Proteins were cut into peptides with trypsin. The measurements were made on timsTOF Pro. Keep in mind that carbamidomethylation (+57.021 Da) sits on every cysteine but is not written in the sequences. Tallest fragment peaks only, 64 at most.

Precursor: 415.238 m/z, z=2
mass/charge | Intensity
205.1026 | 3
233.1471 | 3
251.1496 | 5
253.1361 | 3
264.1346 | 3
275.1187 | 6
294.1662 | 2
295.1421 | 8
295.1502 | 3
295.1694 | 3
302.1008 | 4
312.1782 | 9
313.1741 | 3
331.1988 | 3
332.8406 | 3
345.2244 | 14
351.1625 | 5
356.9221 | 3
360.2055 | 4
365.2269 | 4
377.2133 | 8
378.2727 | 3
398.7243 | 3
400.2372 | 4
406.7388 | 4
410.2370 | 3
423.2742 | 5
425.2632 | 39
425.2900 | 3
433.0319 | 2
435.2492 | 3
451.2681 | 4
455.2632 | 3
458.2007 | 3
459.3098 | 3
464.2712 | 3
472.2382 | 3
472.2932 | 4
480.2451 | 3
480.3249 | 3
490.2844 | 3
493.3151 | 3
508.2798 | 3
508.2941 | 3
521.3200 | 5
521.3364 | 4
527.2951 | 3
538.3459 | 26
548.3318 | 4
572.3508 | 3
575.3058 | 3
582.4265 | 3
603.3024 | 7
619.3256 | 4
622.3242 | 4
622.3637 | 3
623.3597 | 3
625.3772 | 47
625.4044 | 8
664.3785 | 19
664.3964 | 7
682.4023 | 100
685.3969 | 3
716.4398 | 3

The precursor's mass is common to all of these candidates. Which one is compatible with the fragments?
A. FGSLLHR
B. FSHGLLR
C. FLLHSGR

Option A. The number of matched b and y ions is 5 for A, 1 for B and 1 for C.

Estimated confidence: 0.99
Annotation: y6 = 682.4023, y5 = 625.3772, y3 = 425.2632, y4 = 538.3459, y2 = 312.1782, y6-H2O = 664.3964, internal-LH = 251.1496, y4-NH3 = 521.3200, internal-SLLH = 451.2681, y2-NH3 = 295.1502, a3 = 264.1346, y2-H2O = 294.1662